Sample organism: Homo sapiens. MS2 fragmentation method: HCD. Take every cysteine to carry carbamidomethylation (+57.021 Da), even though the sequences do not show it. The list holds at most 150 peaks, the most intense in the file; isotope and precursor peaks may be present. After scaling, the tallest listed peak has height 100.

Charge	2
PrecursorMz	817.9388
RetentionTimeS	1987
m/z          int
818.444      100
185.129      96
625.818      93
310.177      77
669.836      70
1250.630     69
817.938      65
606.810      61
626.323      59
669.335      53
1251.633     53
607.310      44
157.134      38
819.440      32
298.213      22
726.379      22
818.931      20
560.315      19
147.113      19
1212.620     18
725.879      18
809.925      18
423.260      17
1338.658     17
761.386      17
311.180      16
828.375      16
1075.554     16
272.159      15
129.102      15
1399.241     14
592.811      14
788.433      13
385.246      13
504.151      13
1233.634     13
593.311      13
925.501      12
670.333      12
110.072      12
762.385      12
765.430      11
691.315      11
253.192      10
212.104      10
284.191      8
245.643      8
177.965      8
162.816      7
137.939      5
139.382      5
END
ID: IALSPNNHEVHIYK
Reliability: secure
Mods: none; Molecular formula: C74H115N21O21; Monoisotopic mass: 1633.8576 Da; Mass error: +3.3 ppm; Explained intensity: 83%; Cleavages seen: 10 of 13; Species: Homo sapiens
Ion assignments:
m/z 110.072: imm H
m/z 129.102: y_1-H2O
m/z 147.113: y_1
m/z 157.134: a_2
m/z 185.129: b_2
m/z 212.104: int(PN)
m/z 272.159: int(ALS)
m/z 298.213: b_3
m/z 310.177: y_2
m/z 311.180: y_2 isotope
m/z 385.246: b_4
m/z 423.260: y_3
m/z 560.315: y_4
m/z 606.810: b_11^2
m/z 607.310: b_11^2 isotope
m/z 625.818: y_10^2
m/z 626.323: y_10^2 isotope
m/z 669.335: y_11^2
m/z 669.836: y_11^2 isotope
m/z 670.333: y_11^2 2nd isotope
m/z 691.315: int(PNNHEV)
m/z 725.879: y_12^2
m/z 726.379: y_12^2 isotope
m/z 761.386: y_13^2
m/z 788.433: y_6
m/z 817.938: precursor^2
m/z 818.444: precursor^2 isotope
m/z 925.501: y_7
m/z 1075.554: b_10
m/z 1212.620: b_11
m/z 1250.630: y_10
m/z 1251.633: y_10 isotope